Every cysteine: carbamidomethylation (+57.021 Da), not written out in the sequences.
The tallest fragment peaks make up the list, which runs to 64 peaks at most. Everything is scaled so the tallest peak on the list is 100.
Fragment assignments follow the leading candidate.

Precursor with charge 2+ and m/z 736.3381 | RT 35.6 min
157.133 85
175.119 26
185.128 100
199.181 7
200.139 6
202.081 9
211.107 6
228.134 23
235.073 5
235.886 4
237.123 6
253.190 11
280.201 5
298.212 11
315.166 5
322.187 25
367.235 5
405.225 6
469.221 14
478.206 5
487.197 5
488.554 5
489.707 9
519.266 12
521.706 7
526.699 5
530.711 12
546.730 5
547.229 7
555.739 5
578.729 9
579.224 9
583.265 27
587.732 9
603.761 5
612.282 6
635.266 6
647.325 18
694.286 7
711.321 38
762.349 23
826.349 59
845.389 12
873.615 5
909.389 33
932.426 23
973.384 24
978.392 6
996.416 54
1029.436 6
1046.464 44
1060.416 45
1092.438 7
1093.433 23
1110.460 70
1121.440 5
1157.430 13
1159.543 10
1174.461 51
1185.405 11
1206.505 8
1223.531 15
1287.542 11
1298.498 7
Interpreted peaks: 175.119 = y1+; 322.187 = y2+; 469.221 = y3+; 583.265 = y4+; 711.321 = y5+; 826.349 = y6+; 973.384 = y7+; 487.197 = y7++; 1060.416 = y8+; 530.711 = y8++; 1174.461 = y9+; 587.732 = y9++; 1287.542 = y10+; 185.128 = b2+; 298.212 = b3+; 405.225 = y3-CH4SO+; 519.266 = y4-CH4SO+; 647.325 = y5-CH4SO+; 762.349 = y6-CH4SO+; 909.389 = y7-CH4SO+; 996.416 = y8-CH4SO+; 521.706 = y8-H2O++; 1110.460 = y9-CH4SO+; 1157.430 = y9-NH3+; 578.729 = y9-H2O++; 579.224 = y9-NH3++; 635.266 = y10-H2O++; 280.201 = b3-H2O+; 157.133 = a2+; 200.139 = internal IN-CO; 202.081 = internal NS; 228.134 = internal IN; 235.073 = internal SM(ox); 315.166 = internal INS
Sequence: ALINSM(ox)DQNM(ox)FR (confidence 99%)
Calculated mass: 1470.6595 Da
Error: +1.4 ppm
Explained intensity: 75%
Backbone bonds with an ion: 10 of 11
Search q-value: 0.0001
From protein: Protein kinase C theta type (PRKCQ, Q04759)
Measured neutral mass: 1470.662 Da

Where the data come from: The sample was sourced from Homo sapiens. Conditions of this sample: material: primary CD4 T cells; extract: anti-PKCθ immunoprecipitation. Digestion protease: trypsin.